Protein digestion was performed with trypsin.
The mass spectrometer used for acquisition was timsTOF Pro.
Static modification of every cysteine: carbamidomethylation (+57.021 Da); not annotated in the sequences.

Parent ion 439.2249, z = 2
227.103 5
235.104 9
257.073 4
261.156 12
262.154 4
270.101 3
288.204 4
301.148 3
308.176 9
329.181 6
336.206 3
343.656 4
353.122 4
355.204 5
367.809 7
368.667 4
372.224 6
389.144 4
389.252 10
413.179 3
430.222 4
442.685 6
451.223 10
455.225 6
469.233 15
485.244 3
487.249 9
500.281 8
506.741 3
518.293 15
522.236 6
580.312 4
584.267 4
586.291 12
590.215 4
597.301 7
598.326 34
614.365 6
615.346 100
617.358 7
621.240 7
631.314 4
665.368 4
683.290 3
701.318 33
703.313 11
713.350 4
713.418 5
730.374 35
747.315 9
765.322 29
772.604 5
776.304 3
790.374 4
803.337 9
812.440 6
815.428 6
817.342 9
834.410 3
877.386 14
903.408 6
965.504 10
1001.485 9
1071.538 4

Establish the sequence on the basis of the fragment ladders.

The precursor's neutral mass is 876.435 Da, given m/z 439.2249 and charge 2+.

y ladder, read from the C-terminal end, beginning with water plus a proton (19.018):
y2 261.156: +242.138 = a gap (could be E + L/I, or K + N, in either order)
y3 389.252: +128.096 = K
y4 518.293: +129.041 = E
y5 615.346: +97.053 = P
y6 730.374: +115.028 = D
Remainder from the last y ion to MH+: 147.07 = F

The steps fix FDPEK{242.138}, where a mass stands for residues that they leave open.

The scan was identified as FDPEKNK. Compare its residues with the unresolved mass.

NK weighs 242.138, for the gap of 242.138.
Its calculated mass is 876.434 Da, and the precursor gives 876.435.

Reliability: 98%
Fragment matches: 227.103 internal-PE; 261.156 y2; 308.176 y5++; 372.224 y3-NH3; 389.252 y3; 430.222 prec-H2O++; 500.281 y4-H2O; 518.293 y4; 598.326 y5-NH3; 615.346 y5; 713.350 y6-NH3; 730.374 y6